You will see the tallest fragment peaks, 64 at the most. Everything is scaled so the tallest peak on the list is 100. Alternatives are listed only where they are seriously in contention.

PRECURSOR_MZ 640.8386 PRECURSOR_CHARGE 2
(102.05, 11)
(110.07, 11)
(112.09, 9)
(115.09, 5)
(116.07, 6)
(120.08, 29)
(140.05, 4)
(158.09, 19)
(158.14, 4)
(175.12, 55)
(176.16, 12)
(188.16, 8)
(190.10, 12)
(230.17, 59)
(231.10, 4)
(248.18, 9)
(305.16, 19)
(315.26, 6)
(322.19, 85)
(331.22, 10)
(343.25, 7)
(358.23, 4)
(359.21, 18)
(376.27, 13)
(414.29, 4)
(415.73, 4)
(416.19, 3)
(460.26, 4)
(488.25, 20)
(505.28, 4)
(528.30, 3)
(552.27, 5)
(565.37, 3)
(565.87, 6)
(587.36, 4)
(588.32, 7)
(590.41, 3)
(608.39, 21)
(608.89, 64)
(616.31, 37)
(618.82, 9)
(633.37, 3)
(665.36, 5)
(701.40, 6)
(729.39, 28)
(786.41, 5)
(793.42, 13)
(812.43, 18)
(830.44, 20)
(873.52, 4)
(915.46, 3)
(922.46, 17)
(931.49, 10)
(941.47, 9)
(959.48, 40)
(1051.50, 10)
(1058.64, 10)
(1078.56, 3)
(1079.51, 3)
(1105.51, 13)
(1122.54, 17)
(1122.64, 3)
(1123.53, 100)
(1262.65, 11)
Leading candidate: (tmt)-EEQLTEFR (high, 99%)
Elemental formula: C53[13C]4H90N13[15N]O19
Source protein: EF-hand domain-containing protein (NEMVEDRAFT_v1g160634, A7RMQ2)
Precursor neutral mass: 1279.663 Da
Peak identities: Imm-E at 102.05, Imm-R-17 at 112.09, Imm-F at 120.08, y1-17 at 158.09, y1 at 175.12, cleaved tag at 230.17, internal TE at 231.10, y2-17 at 305.16, y2 at 322.19, a1 at 331.22, b1 at 359.21, a2 at 460.26, b2 at 488.25, y4 at 552.27, a3 at 588.32, b3 at 616.31, y5 at 665.36, a4 at 701.40, b4 at 729.39, y6 at 793.42, b5-18 at 812.43, b5 at 830.44, y7 at 922.46, a6 at 931.49, b6-18 at 941.47, b6 at 959.48

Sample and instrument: The sample under study is from Nematostella vectensis. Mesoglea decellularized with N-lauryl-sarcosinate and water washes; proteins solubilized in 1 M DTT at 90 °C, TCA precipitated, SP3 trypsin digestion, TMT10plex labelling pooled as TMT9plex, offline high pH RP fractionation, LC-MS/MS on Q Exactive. Conditions of this sample: material: decellularized mesoglea (extracellular matrix). The digest was prepared with trypsin. Spectrometer: Q Exactive.